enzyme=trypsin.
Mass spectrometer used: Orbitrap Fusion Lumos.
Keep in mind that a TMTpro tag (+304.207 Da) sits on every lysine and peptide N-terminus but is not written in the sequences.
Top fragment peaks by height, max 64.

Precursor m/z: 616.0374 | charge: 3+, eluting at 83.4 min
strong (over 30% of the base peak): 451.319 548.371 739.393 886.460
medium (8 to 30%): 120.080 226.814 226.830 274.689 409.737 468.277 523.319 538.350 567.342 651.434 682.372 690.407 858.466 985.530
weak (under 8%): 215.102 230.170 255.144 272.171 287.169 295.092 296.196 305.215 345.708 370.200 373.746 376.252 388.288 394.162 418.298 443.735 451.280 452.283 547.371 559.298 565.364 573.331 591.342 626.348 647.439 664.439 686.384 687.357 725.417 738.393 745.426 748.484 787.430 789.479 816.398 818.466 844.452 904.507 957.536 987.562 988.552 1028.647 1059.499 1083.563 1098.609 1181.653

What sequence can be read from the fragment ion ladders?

Converting the precursor at m/z 616.0374 (3+) to neutral mass gives 1845.090 Da.

We read the y series from the C-terminus, starting from water plus a proton (19.018):
y1 451.319: +432.301 = K(+304.21)
y2 548.371: +97.052 = P
y3 647.439: +99.068 = V
y4 748.484: +101.045 = T
Delta mass, final y ion to intact peptide (MH+): 1097.61 = a gap of unknown composition

Reading from the N-terminal end, the b series starts at a proton (1.007):
b1 468.277: +467.270 = Y with the terminal +304.21
b2 567.342: +99.065 = V
b3 682.372: +115.030 = D
b4 739.393: +57.021 = G
b5 886.460: +147.067 = F
b6 985.530: +99.070 = V
b7 1098.609: +113.079 = L/I

The sequence assigned to this spectrum is YVDGFVLTVPK, and its computed mass is 1845.090 Da. The steps do not tell L from I, so the letters chosen there are not shown by the ladders.

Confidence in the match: firm
Marked peaks: imm F (120.080), int(VD) (215.102), y2²⁺ (274.689), whole tag (305.215), y1 (451.319), b1 (468.277), y2 (548.371), b2 (567.342), y3 (647.439), b3 (682.372), b4 (739.393), y4 (748.484), a5 (858.466), b5 (886.460), a6 (957.536), b6 (985.530), b7 (1098.609), b8-H2O (1181.653)
Likely also present: FAYTGWEQWTPR (3+), giving y2 (272.171), b2 (523.319), y4 (559.298), b3 (686.384), y5 (687.357), b4 (787.430), y6 (816.398), b5 (844.452), y8 (1059.499)